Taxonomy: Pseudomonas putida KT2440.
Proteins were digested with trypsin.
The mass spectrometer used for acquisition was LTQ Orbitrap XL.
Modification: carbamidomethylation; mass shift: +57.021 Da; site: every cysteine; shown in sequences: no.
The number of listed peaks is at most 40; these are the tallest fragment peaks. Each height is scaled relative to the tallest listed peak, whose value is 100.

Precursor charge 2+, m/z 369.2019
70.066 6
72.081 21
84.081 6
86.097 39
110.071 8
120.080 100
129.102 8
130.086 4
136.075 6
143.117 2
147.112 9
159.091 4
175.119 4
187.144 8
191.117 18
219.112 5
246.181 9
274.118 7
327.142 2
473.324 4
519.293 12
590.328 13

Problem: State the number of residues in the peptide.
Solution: It has 7 residues.

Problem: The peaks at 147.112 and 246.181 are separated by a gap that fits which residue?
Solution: The separation is 99.069, consistent with valine (V) at residue mass 99.068.

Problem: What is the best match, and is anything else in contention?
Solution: AFMAAVK (85%)

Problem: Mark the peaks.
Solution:
mz,ion
72.08,immonium V
84.08,immonium K-NH3
120.08,immonium F
129.10,y1-H2O
130.09,y1-NH3
147.11,y1
191.12,a2
219.11,b2
246.18,y2
519.29,y5

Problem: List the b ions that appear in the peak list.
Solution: b2.

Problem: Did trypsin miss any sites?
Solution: Count: 0.